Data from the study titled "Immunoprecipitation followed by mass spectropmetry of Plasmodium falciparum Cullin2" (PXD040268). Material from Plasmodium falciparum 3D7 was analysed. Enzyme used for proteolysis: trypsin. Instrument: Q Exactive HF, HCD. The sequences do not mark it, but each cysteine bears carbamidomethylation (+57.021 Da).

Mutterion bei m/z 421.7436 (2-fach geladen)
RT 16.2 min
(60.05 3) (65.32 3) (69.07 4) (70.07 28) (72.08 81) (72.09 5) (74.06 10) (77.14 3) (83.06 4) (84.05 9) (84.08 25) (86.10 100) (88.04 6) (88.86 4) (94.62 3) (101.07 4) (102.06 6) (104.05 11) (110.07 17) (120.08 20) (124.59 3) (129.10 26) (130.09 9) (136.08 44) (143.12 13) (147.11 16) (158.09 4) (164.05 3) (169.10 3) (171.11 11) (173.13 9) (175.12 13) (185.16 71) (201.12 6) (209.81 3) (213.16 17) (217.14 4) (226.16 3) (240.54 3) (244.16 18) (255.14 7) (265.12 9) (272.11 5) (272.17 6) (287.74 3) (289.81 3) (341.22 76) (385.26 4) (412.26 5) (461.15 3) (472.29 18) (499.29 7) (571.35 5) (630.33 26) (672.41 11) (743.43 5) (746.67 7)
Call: VIMSAPPK
How sure: confident
Mods: none; Chemical formula: C38H67N9O10S; Monoisotopic mass: 841.4732 Da; Error: -0.6 ppm; Intensity explained: 64%; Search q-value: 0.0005; Neutral mass: 841.473 Da
Labelled peaks: {"imm(S)": 60.05, "imm(P)": 70.07, "imm(V)": 72.08, "imm(K-NH3)": 84.08, "imm(L/I)": 86.10, "imm(M)": 104.05, "y_1-H2O": 129.10, "y_1-NH3": 130.09, "y_1": 147.11, "int AP": 169.10, "a_2": 185.16, "b_2": 213.16, "y_2-H2O": 226.16, "y_2": 244.16, "y_3": 341.22, "y_4": 412.26, "y_5": 499.29, "y_6": 630.33}